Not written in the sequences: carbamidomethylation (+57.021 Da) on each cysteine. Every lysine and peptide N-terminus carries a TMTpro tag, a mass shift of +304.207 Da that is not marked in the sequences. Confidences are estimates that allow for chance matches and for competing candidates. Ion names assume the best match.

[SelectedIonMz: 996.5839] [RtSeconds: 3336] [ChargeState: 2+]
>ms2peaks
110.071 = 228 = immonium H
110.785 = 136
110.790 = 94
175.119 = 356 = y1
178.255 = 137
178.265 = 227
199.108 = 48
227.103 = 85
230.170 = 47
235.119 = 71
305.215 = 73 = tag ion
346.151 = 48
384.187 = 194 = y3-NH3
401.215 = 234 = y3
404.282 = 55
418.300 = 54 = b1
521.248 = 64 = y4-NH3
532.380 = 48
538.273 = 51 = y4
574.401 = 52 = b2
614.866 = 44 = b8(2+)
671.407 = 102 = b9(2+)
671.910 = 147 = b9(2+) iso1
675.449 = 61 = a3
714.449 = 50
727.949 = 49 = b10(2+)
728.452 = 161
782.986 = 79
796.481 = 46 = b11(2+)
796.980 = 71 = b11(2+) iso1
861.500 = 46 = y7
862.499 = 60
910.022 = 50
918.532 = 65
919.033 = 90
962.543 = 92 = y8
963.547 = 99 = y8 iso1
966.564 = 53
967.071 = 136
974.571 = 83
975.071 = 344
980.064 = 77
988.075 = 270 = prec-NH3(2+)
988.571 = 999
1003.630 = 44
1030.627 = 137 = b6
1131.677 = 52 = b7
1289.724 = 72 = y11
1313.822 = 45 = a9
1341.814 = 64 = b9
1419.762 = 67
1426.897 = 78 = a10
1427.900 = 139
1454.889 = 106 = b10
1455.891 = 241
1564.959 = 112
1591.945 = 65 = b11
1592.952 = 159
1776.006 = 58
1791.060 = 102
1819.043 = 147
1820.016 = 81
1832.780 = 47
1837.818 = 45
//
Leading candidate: LREVVETPLLHPER (99%)
Elemental formula: C83[13C]7H151N23[15N]2O25; Precursor mass error: +2.2 ppm; Intensity explained: 40%; Backbone bonds with an ion: 10 of 13; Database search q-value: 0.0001; Neutral mass: 1991.153 Da; Order taken from the database: V4-E6, P12-E13

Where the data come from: This one is from Mus musculus. Proteins were cut into peptides with trypsin. MS2 spectra: HCD, acquired on Orbitrap Fusion Lumos.